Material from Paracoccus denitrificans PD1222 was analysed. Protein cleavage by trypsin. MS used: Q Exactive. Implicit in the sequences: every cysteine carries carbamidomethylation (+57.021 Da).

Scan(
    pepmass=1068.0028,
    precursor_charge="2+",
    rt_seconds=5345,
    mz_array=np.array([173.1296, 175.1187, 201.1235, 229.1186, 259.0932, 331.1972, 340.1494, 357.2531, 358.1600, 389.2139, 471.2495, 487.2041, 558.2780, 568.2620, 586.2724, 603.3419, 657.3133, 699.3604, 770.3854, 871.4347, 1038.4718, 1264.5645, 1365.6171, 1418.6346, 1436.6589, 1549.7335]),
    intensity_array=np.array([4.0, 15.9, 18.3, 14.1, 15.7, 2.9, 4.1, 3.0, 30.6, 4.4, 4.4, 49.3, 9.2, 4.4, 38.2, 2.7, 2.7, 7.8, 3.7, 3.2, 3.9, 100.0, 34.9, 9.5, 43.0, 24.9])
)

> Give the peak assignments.
175.1187 y1 | 201.1235 a2 | 229.1186 b2 | 259.0932 internal EE | 340.1494 b3-18 | 358.1600 b3 | 389.2139 y3 | 487.2041 b4 | 558.2780 a5 | 568.2620 b5-18 | 586.2724 b5 | 603.3419 y5 | 699.3604 b6 | 770.3854 b7 | 871.4347 b8 | 1038.4718 y9 | 1264.5645 y11 | 1365.6171 y12 | 1418.6346 y13-18 | 1436.6589 y13 | 1549.7335 y14

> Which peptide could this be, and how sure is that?
DIEEVIATPECSGMTIVDR
Est. probability: 99%
Next best: none close

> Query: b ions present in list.
b2, b3, b4, b5, b6, b7 and b8.

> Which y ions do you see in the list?
y1, y3, y5, y9, y11, y12, y13 and y14.

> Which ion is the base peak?
You are looking at y11 at m/z 1264.5645, which corresponds to the last 11 residues (PECSGMTIVDR), charge 1+.

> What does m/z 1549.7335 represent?
m/z 1549.7335 is labelled y14, which refers to the last 14 residues (IATPECSGMTIVDR), charge 1+.